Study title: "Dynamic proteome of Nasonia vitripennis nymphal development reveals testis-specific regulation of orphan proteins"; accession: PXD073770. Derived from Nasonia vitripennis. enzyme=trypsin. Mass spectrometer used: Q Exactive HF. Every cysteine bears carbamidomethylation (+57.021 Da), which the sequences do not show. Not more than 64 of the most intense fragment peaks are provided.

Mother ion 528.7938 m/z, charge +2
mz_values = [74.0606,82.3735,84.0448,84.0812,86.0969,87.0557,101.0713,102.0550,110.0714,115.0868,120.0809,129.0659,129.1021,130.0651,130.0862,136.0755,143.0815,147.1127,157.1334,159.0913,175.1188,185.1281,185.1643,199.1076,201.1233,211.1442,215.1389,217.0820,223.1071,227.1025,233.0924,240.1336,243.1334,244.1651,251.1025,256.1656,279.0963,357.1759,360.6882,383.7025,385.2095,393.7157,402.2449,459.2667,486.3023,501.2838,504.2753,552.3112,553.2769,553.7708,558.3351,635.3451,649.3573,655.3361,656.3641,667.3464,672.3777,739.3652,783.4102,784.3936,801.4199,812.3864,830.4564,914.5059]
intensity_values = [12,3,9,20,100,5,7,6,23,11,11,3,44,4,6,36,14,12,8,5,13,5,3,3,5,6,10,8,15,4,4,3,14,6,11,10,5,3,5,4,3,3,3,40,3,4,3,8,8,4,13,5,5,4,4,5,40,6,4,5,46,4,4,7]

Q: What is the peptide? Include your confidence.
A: {"AAIENVGNLR": 0.99}

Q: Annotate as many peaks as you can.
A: 175.12: y1 | 402.24: y3 | 459.27: y4 | 558.34: y5 | 672.38: y6 | 801.42: y7 | 914.51: y8 | 143.08: b2 | 256.17: b3 | 385.21: b4 | 655.34: b7 | 783.41: y7-H2O | 784.39: y7-NH3 | 115.09: a2 | 157.13: AI-CO internal | 185.13: AI internal | 215.14: IE-CO internal | 243.13: IE internal | 357.18: IEN internal | 84.04: imm(E-H2O) | 86.10: imm(L/I) | 87.06: imm(N) | 102.06: imm(E)

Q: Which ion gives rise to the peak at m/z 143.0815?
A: At m/z 143.0815 the ion is b2, which denotes the first 2 residues (AA), charge 1+.

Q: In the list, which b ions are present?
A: b2, b3, b4 and b7.

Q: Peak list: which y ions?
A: y1, y3, y4, y5, y6, y7 and y8.